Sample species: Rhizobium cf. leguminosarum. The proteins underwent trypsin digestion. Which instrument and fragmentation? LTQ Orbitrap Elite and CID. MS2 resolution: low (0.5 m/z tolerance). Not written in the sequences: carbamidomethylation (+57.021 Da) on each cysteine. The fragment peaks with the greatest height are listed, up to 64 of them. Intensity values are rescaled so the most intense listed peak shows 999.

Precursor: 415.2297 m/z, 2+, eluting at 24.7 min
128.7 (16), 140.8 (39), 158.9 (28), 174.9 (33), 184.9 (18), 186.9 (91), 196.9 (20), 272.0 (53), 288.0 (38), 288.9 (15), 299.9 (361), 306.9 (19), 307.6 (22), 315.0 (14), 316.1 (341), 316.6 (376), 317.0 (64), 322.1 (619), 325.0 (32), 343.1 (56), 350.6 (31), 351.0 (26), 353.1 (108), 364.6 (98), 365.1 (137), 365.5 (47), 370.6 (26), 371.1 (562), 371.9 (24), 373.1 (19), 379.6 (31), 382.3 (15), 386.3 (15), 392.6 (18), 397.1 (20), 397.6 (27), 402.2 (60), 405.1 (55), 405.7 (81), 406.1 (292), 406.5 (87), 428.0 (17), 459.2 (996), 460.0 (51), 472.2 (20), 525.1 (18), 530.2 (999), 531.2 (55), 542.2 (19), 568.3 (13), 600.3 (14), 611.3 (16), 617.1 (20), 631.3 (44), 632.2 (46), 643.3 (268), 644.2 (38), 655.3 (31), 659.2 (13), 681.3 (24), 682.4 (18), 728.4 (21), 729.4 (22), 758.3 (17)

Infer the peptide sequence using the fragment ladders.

Charge 2+ and m/z 415.2297 put the neutral mass of the precursor at 828.445 Da.

y ions in order from the C-terminus, measured from water plus a proton (19.018):
y1 174.9: +155.9 = R
y2 288.0: +113.1 = L/I
y3 402.2: +114.2 = N
y4 459.2: +57.0 = G
y5 530.2: +71.0 = A
y6 643.3: +113.1 = L/I
Final y -> MH+: 186.2 = a gap (could be W, or A + D, or E + G, or S + V, in either order)

Start at 1.007 (a proton) and follow the b series from the N-terminus:
b(n) 186.9: +185.9 = a gap (could be W, or A + D, or E + G, or S + V, in either order)
b(n) 299.9: +113.0 = L/I
b(n) 371.1: +71.2 = A
b(n) 655.3: +284.2 = a gap (could be F + H, or H + M(+15.99), or K/Q + R, in either order)
What remains between the final b ion and the whole peptide (MH+, less water)? 156.1 = R

What the steps support is <gap 185.9>LAGNLR; they leave the rest open. Each L may be isoleucine.

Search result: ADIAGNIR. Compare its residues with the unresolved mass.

185.9 = AD (calculated 186.064)
The whole peptide comes to 828.445 Da, against 828.445 measured.

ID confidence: 0.99
Ion assignments: 174.9 is y(1), 288.0 is y(2), 402.2 is y(3), 459.2 is y(4), 530.2 is y(5), 643.3 is y(6), 322.1 is y(6)^2+, 379.6 is y(7)^2+, 186.9 is b(2), 299.9 is b(3), 371.1 is b(4), 655.3 is b(7), 353.1 is b(4)-H2O, 158.9 is a(2), 272.0 is a(3), 343.1 is a(4), 406.1 is parent-H2O^2+, 460.0 is y(4) M+1, 531.2 is y(5) M+1, 644.2 is y(6) M+1